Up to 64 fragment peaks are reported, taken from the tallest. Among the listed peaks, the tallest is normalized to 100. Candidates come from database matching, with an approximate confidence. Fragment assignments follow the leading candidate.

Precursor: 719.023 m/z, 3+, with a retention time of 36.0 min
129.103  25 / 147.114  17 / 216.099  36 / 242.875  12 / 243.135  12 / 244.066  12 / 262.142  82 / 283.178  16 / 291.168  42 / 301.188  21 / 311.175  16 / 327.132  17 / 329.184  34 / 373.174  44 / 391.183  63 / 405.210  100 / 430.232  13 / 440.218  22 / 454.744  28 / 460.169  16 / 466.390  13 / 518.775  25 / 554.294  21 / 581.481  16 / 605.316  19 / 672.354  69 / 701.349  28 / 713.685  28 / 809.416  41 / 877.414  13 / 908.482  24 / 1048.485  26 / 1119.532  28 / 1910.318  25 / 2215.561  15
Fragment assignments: b6²⁺ 405.210, b5 672.354, y3 291.168, b6 809.416, y11 1119.532, b7²⁺ 454.744, y10 1048.485, y1-H2O 129.103, b8²⁺ 518.775, b7 908.482, b9²⁺ 554.294, y1 147.114, int. EI 243.135
Match: [Carbamyl]-MREIVHVQAGQC[Carbamidomethyl]GNQIGSK (doubtful)
Observed mass: 2154.047 Da

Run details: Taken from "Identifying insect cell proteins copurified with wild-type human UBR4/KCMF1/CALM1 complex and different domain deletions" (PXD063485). In terms of species, the sample is from Trichoplusia ni. The sample: strain: High Five cells; material: purified recombinant human UBR4/KCMF1/CALM1 complex with copurified insect proteins; extract: HisTrap affinity and size-exclusion purification. enzyme=trypsin. Instrument = Orbitrap Exploris 480; fragmentation = HCD.